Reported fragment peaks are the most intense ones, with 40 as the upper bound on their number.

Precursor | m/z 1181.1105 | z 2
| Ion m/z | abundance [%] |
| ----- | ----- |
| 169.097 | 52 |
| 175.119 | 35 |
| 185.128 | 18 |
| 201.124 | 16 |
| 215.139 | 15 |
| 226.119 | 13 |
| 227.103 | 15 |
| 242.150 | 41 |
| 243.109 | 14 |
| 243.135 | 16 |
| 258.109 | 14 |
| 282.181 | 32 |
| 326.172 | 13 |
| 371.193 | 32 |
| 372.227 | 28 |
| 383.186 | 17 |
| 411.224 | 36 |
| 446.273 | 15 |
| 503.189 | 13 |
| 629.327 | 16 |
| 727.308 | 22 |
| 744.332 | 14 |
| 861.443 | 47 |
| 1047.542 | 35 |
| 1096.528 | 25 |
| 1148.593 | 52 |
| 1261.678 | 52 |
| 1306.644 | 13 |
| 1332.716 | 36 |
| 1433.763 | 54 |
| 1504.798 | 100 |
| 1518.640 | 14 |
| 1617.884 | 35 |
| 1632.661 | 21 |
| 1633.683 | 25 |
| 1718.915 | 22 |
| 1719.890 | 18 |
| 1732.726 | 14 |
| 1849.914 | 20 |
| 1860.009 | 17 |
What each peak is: 175.119 y1+ | 446.273 y4+ | 861.443 y8+ | 1047.542 y10+ | 1148.593 y11+ | 1261.678 y12+ | 1332.716 y13+ | 1433.763 y14+ | 1504.798 y15+ | 1617.884 y16+ | 242.150 b2+ | 371.193 b3+ | 744.332 b6+ | 727.308 b6-NH3+ | 185.128 int. IA | 215.139 int. LT | 243.109 int. NQ | 258.109 int. QE
Leading candidate: LQEMNQIATALTSVGQTETAVR, confident, 99%
Modified residues: none; Chemical formula: C98H169N29O36S; Calculated mass: 2360.2006 Da; Bonds covered: 12 of 21; Protein match: Spectrin alpha chain (spc-1, Q21408); Species: Caenorhabditis elegans; Stretches of unproven order: L1-Q2, M4-Q6, S13-V14, G15-E18, T19-V21

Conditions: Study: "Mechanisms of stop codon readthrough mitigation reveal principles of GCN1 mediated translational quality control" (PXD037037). The study covers Caenorhabditis elegans and Homo sapiens. The study examines how metazoan cells clear proteins made by stop codon readthrough into the 3′UTR, involving the BAG6 chaperone complex and the ribosome collision sensor GCN1. Proteomics covers affinity pull-downs (GFP-Trap interactome and mRNA pull-down of a YFP reporter) from C. elegans and samples from human HEK293 cells. Digestion was done with trypsin. Spectra were recorded on Q Exactive HF using HCD fragmentation.